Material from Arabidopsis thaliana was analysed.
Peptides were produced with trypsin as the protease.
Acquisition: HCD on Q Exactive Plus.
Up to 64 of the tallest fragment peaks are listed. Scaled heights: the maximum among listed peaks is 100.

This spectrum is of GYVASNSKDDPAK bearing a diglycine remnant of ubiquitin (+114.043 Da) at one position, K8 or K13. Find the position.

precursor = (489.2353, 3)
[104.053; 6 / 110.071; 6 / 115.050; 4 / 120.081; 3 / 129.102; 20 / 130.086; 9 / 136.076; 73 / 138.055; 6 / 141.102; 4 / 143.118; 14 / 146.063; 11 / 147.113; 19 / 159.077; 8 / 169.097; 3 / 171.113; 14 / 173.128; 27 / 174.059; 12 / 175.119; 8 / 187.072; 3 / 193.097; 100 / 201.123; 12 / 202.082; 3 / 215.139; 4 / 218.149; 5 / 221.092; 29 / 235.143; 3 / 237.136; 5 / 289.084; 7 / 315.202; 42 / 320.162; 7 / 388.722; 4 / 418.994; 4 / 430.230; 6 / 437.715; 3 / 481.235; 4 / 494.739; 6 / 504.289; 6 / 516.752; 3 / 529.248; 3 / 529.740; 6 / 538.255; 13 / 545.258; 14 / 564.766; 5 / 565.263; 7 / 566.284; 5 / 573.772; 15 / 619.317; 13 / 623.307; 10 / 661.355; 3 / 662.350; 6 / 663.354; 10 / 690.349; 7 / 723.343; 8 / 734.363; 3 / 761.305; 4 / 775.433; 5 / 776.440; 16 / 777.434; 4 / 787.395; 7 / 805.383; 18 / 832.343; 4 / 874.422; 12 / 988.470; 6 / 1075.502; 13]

Localization to K8 is in line with y1 at 147.113, y3 at 315.202 and y5 at 545.258; localization to K13 is not. With the modification at K8, the peptide reads GYVASNSK(gg)DDPAK.

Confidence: 99%
Annotated peaks: a2 at 193.097, imm. Y at 136.076, y3 at 315.202, b2 at 221.092, y1-H2O at 129.102, y1 at 147.113, y10++ at 573.772, int VA at 171.113, int VA-CO at 143.118, y5 at 545.258, y9++ at 538.255, y9 at 1075.502, y2-NH3 at 201.123, y7 at 874.422, y11++ at 623.307, y1-NH3 at 130.086, int AS at 159.077, y6 at 787.395, y10-NH3++ at 565.263, b3 at 320.162, y4 at 430.230, y8 at 988.470, y8++ at 494.739, y9-NH3++ at 529.740, y2 at 218.149, y10-H2O++ at 564.766, int PA-CO at 141.102, y7++ at 437.715, int SN at 202.082, y9-H2O++ at 529.248, int PA at 169.097